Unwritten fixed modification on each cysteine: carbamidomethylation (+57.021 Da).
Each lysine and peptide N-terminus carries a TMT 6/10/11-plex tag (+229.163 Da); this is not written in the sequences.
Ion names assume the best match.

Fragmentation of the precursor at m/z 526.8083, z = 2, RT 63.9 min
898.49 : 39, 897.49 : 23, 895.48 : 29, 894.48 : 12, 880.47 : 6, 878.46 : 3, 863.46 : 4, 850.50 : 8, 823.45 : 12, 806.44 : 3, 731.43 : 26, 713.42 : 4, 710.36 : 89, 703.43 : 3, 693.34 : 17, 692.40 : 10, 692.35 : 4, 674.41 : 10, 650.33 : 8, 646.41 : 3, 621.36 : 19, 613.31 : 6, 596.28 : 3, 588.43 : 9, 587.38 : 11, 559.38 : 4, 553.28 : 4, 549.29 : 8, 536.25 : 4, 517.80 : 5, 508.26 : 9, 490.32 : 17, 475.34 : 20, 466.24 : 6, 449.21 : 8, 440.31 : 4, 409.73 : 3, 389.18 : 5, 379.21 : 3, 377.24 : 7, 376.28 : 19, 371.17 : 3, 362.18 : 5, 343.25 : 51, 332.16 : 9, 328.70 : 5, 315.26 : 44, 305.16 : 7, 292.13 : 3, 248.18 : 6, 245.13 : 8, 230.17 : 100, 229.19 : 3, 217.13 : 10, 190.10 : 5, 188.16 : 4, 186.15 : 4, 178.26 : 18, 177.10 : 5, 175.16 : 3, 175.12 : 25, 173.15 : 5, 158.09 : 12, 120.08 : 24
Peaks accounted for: 175.12 [y(1)+ +R], 379.21 [y(3)+ +GF], 466.24 [y(4)+ +S], 613.31 [y(5)+ +F], 710.36 [y(6)+ +P], 343.25 [b(1)+ +L], 440.31 [b(2)+ +P], 587.38 [b(3)+ +F], 674.41 [b(4)+ +S], 731.43 [b(5)+ +G], 158.09 [y(1)-NH3+], 305.16 [y(2)-NH3+], 362.18 [y(3)-NH3+], 449.21 [y(4)-NH3+], 596.28 [y(5)-NH3+], 692.35 [y(6)-H2O+], 693.34 [y(6)-NH3+], 713.42 [b(5)-H2O+], 315.26 [a(1)+], 559.38 [a(3)+], 646.41 [a(4)+], 703.43 [a(5)+], 517.80 [p-H2O++], 217.13 [internal PF-CO], 245.13 [internal PF], 292.13 [internal FSG], 332.16 [internal PFS], 389.18 [internal PFSG], 536.25 [internal PFSGF], 120.08 [imm. F], 230.17 [intact tag]
Candidates, best first:
- LPFSGFR - secure, 99%
Modifications: only the fixed ones; Monoisotopic mass: 1051.6018 Da; Precursor mass error: +0.3 ppm; Share of listed intensity explained: 61%; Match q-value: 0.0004; From protein: m7GpppX diphosphatase (Dcps, G3HFJ1); Taxon: Cricetulus griseus

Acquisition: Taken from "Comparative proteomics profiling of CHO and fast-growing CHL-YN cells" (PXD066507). The sample material stems from Cricetulus griseus. Experimental condition: tmt channels: CHO-K1-IgG cells, CHL-YN-IgG cells, lung tissue (triplicates); fraction: 23. The proteins underwent trypsin digestion. Spectra from Orbitrap Fusion Lumos, fragmentation method HCD.